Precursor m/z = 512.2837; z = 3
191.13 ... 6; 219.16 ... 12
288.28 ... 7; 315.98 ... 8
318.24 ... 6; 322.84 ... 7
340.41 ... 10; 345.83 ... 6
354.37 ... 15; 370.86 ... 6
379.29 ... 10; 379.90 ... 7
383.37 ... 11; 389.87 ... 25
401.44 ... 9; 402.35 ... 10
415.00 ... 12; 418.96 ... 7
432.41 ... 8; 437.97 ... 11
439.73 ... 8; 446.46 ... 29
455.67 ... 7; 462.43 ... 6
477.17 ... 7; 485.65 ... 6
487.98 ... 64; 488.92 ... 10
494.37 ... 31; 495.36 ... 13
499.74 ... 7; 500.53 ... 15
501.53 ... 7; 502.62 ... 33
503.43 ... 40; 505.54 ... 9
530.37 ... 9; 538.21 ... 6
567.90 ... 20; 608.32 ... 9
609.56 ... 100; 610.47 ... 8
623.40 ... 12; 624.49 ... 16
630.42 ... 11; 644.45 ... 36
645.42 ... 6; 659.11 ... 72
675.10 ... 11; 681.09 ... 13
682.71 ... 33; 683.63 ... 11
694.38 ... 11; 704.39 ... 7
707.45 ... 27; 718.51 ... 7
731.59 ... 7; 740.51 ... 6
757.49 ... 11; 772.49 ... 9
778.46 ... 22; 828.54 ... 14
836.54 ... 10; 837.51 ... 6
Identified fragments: y2 288.28, y3 401.44, y4 530.37, y5 644.45, y5++ 322.84, y6 757.49, y7 828.54, y7++ 415.00, b5 608.32, b6 707.45, b6++ 354.37, b7 778.46, b7++ 389.87, b8++ 446.46, b9++ 503.43, b10++ 567.90, b11++ 624.49, b12++ 681.09, y3-H2O 383.37, y6-NH3 740.51, b9-H2O++ 494.37, b3 or y6++ 379.29, y5 M+1 645.42
Proposed peptides:
* LHQNDVAINELLR | 99%
Matched intensity: 39%
Order not fixed by the main ion series: L1-D5

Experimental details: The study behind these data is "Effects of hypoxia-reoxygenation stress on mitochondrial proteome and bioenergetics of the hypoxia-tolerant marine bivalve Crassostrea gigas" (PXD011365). Sample from Magallana gigas. The sample: material: gill mitochondria; extract: phosphoprotein-enriched mitochondrial proteins. The protein sample was treated with trypsin for digestion. Fragment masses are of low resolution, good to about 0.5 m/z.